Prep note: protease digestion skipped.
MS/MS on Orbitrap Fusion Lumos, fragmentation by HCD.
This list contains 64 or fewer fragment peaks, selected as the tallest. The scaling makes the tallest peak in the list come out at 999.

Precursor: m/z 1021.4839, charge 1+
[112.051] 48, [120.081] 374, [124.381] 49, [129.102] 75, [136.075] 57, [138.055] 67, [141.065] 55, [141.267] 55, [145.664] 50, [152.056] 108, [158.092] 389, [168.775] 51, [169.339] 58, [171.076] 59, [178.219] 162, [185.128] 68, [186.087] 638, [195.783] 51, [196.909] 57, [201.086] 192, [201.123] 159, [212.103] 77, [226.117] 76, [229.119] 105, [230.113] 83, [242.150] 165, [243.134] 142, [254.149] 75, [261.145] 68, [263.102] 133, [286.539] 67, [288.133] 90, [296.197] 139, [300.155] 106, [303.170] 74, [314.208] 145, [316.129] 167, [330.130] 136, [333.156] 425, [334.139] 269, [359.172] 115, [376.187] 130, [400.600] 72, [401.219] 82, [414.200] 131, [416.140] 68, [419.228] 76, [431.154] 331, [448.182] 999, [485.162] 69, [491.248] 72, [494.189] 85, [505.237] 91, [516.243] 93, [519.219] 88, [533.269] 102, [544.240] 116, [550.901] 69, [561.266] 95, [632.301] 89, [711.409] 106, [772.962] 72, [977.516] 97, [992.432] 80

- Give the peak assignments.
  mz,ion
120.081,imm. F
158.092,a2
185.128,internal-IA
186.087,b2
201.086,internal-AE
201.123,internal-DI-CO
229.119,internal-DI
243.134,y2-H2O
261.145,y2
263.102,internal-FD
300.155,internal-DIA
330.130,internal-AEE
333.156,b3
334.139,internal-AFD
376.187,internal-FDI
431.154,b4-NH3
448.182,b4
533.269,a5
544.240,b5-NH3
561.266,b5
632.301,b6

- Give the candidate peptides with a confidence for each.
    NAFDIAEEL (99%)

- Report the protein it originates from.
  Methyl-CpG-binding domain protein 3 (MBD3, O95983), residues 147 to 155.

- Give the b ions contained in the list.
  b2, b3, b4, b5 and b6.

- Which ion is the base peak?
  The annotation at m/z 448.182 is b4, which stands for the first 4 residues (NAFD), charge 1+.